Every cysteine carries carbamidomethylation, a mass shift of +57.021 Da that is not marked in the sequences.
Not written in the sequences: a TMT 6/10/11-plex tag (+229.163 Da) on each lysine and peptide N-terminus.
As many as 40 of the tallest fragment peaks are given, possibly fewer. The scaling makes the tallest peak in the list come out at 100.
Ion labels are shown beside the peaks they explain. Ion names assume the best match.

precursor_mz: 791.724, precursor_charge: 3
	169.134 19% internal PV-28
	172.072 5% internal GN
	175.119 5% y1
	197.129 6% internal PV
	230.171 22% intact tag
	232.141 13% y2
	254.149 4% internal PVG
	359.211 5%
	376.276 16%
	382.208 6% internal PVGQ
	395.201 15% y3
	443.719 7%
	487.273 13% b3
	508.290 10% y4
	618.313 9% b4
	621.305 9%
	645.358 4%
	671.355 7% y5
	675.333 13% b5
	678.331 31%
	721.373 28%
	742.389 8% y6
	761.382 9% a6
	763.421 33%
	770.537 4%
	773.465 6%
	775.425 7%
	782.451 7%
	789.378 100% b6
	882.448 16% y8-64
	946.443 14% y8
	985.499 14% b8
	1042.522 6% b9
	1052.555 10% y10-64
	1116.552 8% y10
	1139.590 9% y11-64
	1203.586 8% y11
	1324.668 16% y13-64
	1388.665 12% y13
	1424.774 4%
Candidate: AADMGNPVGQSGLGM(+15.99)AYLYGR
Confidence: 99%
Elemental formula: C99[13C]4H162N27[15N]O32S2; Monoisotopic mass: 2372.1456 Da; Bond coverage: 15 of 20; Observed mass: 2372.150 Da

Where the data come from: Source species: Rattus norvegicus. Peptides were produced with trypsin as the protease. Instrument: Q Exactive HF; fragmentation: HCD.